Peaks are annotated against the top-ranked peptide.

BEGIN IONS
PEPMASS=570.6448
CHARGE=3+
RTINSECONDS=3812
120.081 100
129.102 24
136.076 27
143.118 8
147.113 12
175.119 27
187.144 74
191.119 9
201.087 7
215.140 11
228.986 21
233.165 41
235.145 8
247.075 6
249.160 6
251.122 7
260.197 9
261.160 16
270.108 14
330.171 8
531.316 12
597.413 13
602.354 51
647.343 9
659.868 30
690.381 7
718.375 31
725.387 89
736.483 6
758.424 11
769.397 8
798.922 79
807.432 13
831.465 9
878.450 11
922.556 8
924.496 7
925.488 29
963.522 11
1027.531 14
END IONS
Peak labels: {"F immonium": 120.08, "Y immonium": 136.08, "y1": 175.12, "a2": 233.17, "int MD": 247.08, "b2": 261.16, "y5": 597.41, "y9^2": 602.35, "y10^2": 659.87, "y11^2": 725.39, "y6-NH3": 736.48, "y12^2": 798.92, "y7-NH3": 922.56}
Peptide candidates: {"IFMDTYWRPVIIR": "high, 99%"}
Modified residues: none | Calculated monoisotopic mass: 1708.9123 Da | Error: +0.1 ppm | Bonds covered: 6 of 12 | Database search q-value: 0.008

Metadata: Sample details: organism: Metallosphaera javensis and Candidatus Micrarchaeota ARM-1; material: whole cells; treatment: co-culture with symbiont ARM-1. enzyme=trypsin. How were the spectra acquired? On Orbitrap Exploris 480, using HCD.